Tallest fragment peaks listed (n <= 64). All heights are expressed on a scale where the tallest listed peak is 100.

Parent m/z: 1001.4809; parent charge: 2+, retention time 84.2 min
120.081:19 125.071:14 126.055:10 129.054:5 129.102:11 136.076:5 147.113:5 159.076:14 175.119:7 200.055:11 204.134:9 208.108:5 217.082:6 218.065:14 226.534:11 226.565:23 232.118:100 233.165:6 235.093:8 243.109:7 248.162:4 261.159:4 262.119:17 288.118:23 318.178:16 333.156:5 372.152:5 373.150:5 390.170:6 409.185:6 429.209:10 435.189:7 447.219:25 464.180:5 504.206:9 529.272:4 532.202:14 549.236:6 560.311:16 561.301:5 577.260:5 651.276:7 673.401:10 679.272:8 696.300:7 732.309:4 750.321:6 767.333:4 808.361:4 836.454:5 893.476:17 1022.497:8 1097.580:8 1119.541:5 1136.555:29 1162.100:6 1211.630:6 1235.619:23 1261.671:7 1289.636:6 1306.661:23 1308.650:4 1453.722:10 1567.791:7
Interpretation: TGEFNFAVNEGYLIENGK (confidence 0.99)
Chemical formula: C90H132N22O30
Matched intensity: 53%
Backbone bonds with an ion: 15 of 17
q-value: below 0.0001
Species: Fervidobacterium pennivorans
Cleavage: one end was not made by the enzyme
Identified fragments: {"immonium F": 120.081, "y1-H2O+": 129.102, "immonium Y": 136.076, "y1+": 147.113, "b2+": 159.076, "y2+": 204.134, "internal FN": 262.119, "b3+": 288.118, "y3+": 318.178, "internal NFA": 333.156, "internal FNF": 409.185, "y4-H2O+": 429.209, "b4+": 435.189, "y4+": 447.219, "internal NEGY": 464.180, "b5-NH3+": 532.202, "b5+": 549.236, "y5+": 560.311, "b6-NH3+": 679.272, "b6+": 696.300, "b7-NH3+": 750.321, "b7+": 767.333, "y7+": 836.454, "y8+": 893.476, "y9+": 1022.497, "y10-NH3+": 1119.541, "y10+": 1136.555, "y11+": 1235.619, "y12-NH3+": 1289.636, "y12+": 1306.661, "y13+": 1453.722, "y14+": 1567.791}

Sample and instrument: In terms of species, the sample is from Fervidobacterium pennivorans DSM 9078. Sample conditions: strain: DSM 9078; genome: CP003260. Proteins were subjected to digestion with trypsin. The peptides were measured on Orbitrap Exploris 480.